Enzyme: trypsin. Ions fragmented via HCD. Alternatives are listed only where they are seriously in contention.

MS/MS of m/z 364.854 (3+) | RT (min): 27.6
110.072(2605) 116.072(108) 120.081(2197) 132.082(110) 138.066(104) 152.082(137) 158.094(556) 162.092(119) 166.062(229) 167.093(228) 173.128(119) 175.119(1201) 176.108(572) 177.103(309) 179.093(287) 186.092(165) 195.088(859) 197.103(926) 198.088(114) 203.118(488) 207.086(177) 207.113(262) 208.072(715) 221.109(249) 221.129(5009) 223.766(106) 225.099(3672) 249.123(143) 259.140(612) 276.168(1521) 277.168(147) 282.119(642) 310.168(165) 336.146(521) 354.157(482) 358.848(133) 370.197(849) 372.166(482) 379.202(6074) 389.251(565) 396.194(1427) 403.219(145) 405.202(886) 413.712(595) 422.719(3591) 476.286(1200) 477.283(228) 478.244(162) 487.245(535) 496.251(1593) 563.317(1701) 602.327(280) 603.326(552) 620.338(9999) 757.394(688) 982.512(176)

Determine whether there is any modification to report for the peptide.
No reportable modification.

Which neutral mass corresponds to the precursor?
That works out to 1091.540 Da: (m/z − 1.00728) × 3.

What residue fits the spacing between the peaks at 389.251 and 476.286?
The residue matching the gap of 87.035 is serine (S), residue mass 87.032.

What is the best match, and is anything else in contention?
#1 TFSHGSSLTR | high, 99%

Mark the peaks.
* 175.119 = y1
* 276.168 = y2
* 389.251 = y3
* 476.286 = y4
* 563.317 = y5
* 620.338 = y6
* 757.394 = y7
* 379.202 = y7²⁺
* 422.719 = y8²⁺
* 496.251 = y9²⁺
* 249.123 = b2
* 158.094 = y1-NH3
* 259.140 = y2-NH3
* 602.327 = y6-H2O
* 370.197 = y7-H2O²⁺
* 413.712 = y8-H2O²⁺
* 487.245 = y9-H2O²⁺
* 221.129 = a2
* 358.848 = parent-H2O³⁺
* 167.093 = internal-HG-CO
* 195.088 = internal-HG
* 197.103 = internal-SH-CO
* 207.086 = internal-SH-H2O
* 225.099 = internal-SH
* 282.119 = internal-SHG
* 354.157 = internal-FSH-H2O
* 372.166 = internal-FSH
* 110.072 = imm. H
* 120.081 = imm. F

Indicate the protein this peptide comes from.
Zinc finger protein 181 (ZNF181, Q2M3W8), residues 273 to 282; the same sequence is also encoded elsewhere (other genes: 1).

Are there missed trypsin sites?
None were missed.

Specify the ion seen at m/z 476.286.
The identity of the m/z 476.286 peak is y4: the last 4 residues (SLTR), charge 1+.

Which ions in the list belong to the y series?
y1, y2, y3, y4, y5, y6, y7, y8 and y9.